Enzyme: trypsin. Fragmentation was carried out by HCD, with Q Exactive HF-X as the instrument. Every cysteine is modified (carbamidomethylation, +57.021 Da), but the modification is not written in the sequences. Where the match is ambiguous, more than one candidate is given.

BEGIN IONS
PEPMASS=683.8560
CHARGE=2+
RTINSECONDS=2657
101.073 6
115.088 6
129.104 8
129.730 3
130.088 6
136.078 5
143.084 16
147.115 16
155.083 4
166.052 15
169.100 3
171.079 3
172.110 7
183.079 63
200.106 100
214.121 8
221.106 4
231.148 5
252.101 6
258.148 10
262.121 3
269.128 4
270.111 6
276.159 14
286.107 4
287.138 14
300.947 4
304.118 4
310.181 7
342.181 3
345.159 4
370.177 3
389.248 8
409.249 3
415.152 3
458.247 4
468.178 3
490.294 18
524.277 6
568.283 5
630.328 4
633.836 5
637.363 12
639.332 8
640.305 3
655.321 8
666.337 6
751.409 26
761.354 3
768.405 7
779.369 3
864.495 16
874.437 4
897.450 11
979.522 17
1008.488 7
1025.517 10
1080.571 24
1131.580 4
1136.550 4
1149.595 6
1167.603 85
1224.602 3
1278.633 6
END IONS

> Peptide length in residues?
12 amino acid residues.

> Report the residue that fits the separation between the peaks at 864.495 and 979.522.
A difference of 115.027 is observed; it matches aspartate (D), residue mass 115.027.

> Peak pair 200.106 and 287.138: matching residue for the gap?
Spacing 87.032 -> serine (S), residue mass 87.032.

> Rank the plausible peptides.
* AQSTDINFTIEK: confident

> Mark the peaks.
200.11 b2; 1167.60 y10; 183.08 b2-NH3; 751.41 y6; 1080.57 y9; 490.29 y4; 979.52 y8; 864.50 y7; 147.12 y1; 276.16 y2; 287.14 b3; 637.36 y5; 258.15 y2-H2O; 389.25 y3; 639.33 y11-H2O^2; 129.10 y1-H2O; 172.11 a2; 130.09 y1-NH3; 1149.60 y10-H2O; 270.11 b3-NH3; 101.07 imm(Q); 1278.63 y11-NH3; 269.13 b3-H2O; 304.12 int. STD; 286.11 int. STD-H2O; 370.18 b4-H2O; 262.12 int. NF
Further peaks fit a co-eluting peptide: AAAQQELMDVYK (2+, m/z 683.85): 143.08 b2; 214.12 b3; 310.18 y2; 342.18 b4; 409.25 y3; 524.28 y4; 655.32 y5; 768.41 y6; 897.45 y7; 1025.52 y8; 1224.60 y10